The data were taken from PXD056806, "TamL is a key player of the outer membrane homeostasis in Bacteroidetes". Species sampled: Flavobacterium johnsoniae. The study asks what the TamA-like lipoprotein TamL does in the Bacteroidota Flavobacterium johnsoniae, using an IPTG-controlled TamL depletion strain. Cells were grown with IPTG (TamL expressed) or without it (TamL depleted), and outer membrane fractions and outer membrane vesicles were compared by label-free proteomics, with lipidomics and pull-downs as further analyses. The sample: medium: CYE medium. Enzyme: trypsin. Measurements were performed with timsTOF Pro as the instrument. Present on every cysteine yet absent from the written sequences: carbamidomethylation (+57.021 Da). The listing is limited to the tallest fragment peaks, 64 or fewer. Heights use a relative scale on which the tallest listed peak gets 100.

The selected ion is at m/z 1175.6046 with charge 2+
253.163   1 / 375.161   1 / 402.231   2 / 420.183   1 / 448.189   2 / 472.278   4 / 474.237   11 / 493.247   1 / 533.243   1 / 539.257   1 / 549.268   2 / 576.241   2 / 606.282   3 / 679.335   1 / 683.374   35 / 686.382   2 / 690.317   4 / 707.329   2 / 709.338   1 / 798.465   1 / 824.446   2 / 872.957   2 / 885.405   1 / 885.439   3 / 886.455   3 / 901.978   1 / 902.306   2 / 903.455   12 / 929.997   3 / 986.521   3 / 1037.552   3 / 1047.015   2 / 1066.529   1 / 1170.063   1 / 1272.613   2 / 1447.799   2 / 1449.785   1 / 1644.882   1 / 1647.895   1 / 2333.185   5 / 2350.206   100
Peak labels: 472.278 = y4, 683.374 = y6 +PN, 872.957 = y17^2, 929.997 = y19^2 +GG, 986.521 = y20^2 +I, 549.268 = b5, 606.282 = b6 +G, 707.329 = b7 +T, 903.455 = b9 +PV, 1272.613 = b13, 474.237 = b4-H2O, 690.317 = b7-NH3, 885.439 = b9-H2O, 679.335 = a7, 2350.206 = precursor
Candidate peptides: {"NYTIGGTPVPGQSPNAIPNPDLK": "90%"}
PTMs: none; Formula: C104H164N28O34; Matched intensity: 81%; Protein match: TonB-linked outer membrane protein, SusC/RagA family (SAMN05444388_101374, A0A1M5GE35); Observed mass: 2349.195 Da